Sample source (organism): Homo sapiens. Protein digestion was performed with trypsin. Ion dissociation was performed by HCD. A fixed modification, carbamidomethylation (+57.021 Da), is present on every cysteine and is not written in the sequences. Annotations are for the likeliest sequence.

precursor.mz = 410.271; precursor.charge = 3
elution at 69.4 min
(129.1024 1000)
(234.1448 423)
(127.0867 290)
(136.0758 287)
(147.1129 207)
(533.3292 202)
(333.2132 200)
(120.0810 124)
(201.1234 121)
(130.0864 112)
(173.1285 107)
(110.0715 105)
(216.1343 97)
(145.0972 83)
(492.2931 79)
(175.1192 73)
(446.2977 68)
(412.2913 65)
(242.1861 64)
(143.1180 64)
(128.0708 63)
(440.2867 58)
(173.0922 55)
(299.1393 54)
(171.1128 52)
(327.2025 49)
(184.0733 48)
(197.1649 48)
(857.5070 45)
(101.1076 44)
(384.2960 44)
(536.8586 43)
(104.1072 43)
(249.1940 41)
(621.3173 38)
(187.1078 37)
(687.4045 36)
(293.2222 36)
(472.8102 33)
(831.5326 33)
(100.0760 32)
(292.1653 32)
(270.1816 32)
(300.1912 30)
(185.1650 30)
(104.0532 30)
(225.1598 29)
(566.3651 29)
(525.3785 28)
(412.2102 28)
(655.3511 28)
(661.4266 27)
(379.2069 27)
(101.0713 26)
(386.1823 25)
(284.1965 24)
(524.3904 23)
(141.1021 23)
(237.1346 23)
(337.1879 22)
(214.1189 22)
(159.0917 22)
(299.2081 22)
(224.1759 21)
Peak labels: [(147.1129, "y1+"), (234.1448, "y2+"), (333.2132, "y3+"), (446.2977, "y4+"), (533.3292, "y5+"), (661.4266, "y6+"), (831.5326, "y8+"), (472.8102, "y9++"), (536.8586, "y10++"), (130.0864, "y1-NH3+"), (216.1343, "y2-H2O+"), (440.2867, "b8-NH3++"), (129.1024, "a1+"), (143.1180, "internal LG-CO"), (171.1128, "internal LG"), (173.1285, "internal SL-CO"), (187.1078, "internal VS"), (201.1234, "internal SL"), (242.1861, "internal KL"), (284.1965, "internal LGI"), (299.2081, "internal KLG"), (300.1912, "internal SLV"), (412.2913, "internal KLGI"), (101.1076, "immonium K")]
Top hit: [+43.0058]-IKLGIKSLVSK [0.50]; or [+43.0058]-IKLGLKSLVSK [0.50]
Leucine and isoleucine cannot be told apart here.